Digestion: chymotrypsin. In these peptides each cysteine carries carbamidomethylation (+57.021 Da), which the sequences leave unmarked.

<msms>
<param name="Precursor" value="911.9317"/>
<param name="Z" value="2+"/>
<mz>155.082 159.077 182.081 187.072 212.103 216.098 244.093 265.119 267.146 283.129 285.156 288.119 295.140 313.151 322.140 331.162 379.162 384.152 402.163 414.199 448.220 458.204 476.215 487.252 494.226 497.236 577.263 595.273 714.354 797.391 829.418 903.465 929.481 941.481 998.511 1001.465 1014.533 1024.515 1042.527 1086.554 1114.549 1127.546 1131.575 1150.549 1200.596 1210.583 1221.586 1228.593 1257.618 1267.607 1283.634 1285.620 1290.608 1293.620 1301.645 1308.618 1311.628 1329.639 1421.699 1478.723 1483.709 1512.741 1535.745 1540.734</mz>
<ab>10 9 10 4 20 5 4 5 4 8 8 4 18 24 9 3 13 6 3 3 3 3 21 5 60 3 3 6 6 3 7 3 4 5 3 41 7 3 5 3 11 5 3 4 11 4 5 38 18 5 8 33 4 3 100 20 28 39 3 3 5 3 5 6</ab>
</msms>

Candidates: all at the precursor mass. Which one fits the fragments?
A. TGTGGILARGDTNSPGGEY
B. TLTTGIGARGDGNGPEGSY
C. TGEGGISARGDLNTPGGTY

C
Matching b and y ions: 5 for A, 1 for B and 20 for C.

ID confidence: confident
Ion assignments: 155.082 is internal-PG | 159.077 is b2 | 182.081 is y1 | 187.072 is internal-GE | 212.103 is internal-PGG | 216.098 is internal-NT | 244.093 is internal-GEG | 265.119 is y2-H2O | 283.129 is y2 | 288.119 is b3 | 295.140 is internal-NTP-H2O | 313.151 is internal-NTP | 322.140 is y3-H2O | 379.162 is y4-H2O | 384.152 is b5-H2O | 402.163 is b5 | 476.215 is y5-H2O | 494.226 is y5 | 497.236 is b6-H2O | 577.263 is y6-H2O | 595.273 is y6 | 829.418 is b9 | 1001.465 is b11 | 1086.554 is a12 | 1114.549 is b12 | 1150.549 is y11 | 1200.596 is a13 | 1210.583 is b13-H2O | 1221.586 is y12 | 1228.593 is b13 | 1290.608 is y13-H2O | 1301.645 is a14 | 1308.618 is y13 | 1311.628 is b14-H2O | 1329.639 is b14 | 1421.699 is y14 | 1478.723 is y15 | 1483.709 is b16 | 1512.741 is a17 | 1535.745 is y16 | 1540.734 is b17